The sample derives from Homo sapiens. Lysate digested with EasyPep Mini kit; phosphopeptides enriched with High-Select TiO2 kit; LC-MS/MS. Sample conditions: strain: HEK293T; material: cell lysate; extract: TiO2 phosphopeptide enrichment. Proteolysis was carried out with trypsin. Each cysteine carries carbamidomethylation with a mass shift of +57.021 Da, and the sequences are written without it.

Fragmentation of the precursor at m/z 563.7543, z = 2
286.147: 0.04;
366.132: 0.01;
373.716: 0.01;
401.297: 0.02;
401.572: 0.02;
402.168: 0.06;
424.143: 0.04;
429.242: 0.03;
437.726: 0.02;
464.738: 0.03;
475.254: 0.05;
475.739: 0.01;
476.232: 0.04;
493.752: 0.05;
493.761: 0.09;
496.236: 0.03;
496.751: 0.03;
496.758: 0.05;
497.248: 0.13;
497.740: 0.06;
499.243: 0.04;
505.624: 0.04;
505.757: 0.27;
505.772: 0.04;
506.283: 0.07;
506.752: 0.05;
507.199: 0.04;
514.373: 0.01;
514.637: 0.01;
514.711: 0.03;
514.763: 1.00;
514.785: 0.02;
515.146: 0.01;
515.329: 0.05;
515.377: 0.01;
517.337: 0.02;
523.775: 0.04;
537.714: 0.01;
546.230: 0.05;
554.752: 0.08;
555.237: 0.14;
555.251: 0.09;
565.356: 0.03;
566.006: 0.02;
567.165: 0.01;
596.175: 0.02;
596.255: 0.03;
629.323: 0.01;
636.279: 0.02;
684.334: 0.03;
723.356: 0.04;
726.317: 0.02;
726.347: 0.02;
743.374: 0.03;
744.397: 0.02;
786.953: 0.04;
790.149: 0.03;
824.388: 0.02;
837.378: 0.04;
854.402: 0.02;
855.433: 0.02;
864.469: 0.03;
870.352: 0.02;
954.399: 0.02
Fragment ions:
726.317 → y5
286.147 → b2
837.378 → b6
743.374 → y6-H3PO4
854.402 → b7-H3PO4
514.763 → p-H3PO4++
554.752 → p-H2O++
555.237 → p-NH3++
555.251 → p-H2O++ isotope
Rank 1: ERDLS(+79.97)RDR
Est. probability: 90%
Monoisotopic mass: 1125.4928 Da | Precursor error: +1.1 ppm | Explained intensity: 42% | Bonds covered: 3 of 7 | Taxon: Homo sapiens